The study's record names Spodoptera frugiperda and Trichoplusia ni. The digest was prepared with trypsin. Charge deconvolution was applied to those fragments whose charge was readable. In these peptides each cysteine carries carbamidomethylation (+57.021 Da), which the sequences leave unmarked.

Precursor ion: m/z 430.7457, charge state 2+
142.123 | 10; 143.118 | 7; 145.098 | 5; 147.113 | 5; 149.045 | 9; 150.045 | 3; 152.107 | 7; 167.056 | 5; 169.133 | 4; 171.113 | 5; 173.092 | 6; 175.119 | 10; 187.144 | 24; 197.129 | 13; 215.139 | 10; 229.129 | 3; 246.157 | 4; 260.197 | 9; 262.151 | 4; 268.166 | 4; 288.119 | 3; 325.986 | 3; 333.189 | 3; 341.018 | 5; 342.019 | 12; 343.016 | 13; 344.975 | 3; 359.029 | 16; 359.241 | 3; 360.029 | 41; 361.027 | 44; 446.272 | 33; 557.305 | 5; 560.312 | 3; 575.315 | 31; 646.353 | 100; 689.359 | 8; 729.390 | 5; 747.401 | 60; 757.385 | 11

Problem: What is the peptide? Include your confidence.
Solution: LTAESLAR
Certainty: almost certain

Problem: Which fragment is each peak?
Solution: 145.10 is int TA-CO, 173.09 is int TA, 175.12 is y1, 187.14 is a2, 197.13 is b2-H2O, 215.14 is b2, 229.13 is y2-NH3, 246.16 is y2, 268.17 is b3-H2O, 288.12 is int AES, 359.24 is y3, 446.27 is y4, 557.31 is y5-H2O, 575.32 is y5, 646.35 is y6, 729.39 is y7-H2O, 747.40 is y7

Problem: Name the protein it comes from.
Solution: Kinesin-like protein KIF20B isoform X1 (LOC113499871, A0A7E5W7P1, Trichoplusia ni), residues 586 to 593.

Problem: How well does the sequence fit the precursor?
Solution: Taking 430.7454 as the calculated m/z, the error equals +0.6 ppm.